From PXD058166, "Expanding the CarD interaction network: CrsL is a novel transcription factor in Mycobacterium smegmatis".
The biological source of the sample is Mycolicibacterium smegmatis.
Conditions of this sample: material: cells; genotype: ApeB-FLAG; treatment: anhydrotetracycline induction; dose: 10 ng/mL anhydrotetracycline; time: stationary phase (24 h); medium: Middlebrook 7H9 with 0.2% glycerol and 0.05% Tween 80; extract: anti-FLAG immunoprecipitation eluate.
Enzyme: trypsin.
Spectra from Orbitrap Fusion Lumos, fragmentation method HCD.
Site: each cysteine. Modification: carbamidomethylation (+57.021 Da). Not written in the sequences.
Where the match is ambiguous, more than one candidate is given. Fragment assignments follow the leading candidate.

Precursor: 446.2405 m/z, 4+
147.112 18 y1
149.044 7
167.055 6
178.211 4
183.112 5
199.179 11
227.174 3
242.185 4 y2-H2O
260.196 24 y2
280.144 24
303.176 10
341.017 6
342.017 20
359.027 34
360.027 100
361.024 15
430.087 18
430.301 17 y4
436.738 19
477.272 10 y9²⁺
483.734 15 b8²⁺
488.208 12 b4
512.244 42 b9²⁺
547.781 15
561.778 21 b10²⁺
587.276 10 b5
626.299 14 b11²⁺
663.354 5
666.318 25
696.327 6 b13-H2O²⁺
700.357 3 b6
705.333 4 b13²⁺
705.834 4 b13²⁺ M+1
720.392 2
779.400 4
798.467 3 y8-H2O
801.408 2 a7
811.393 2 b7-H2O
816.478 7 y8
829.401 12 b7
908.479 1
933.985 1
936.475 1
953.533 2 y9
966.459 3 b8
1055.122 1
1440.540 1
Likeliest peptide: SDREVLEHGVETGIIK (confidence 0.99)
Chemical formula: C76H128N22O27; Precursor mass error: +0.5 ppm; Matched intensity: 41%; Bonds covered: 12 of 15; Protein match: Cytochrome bc1 complex cytochrome b subunit (MSMEG_4263, A0R052); Location: 436-451; Species: Mycolicibacterium smegmatis; Observed mass: 1780.933 Da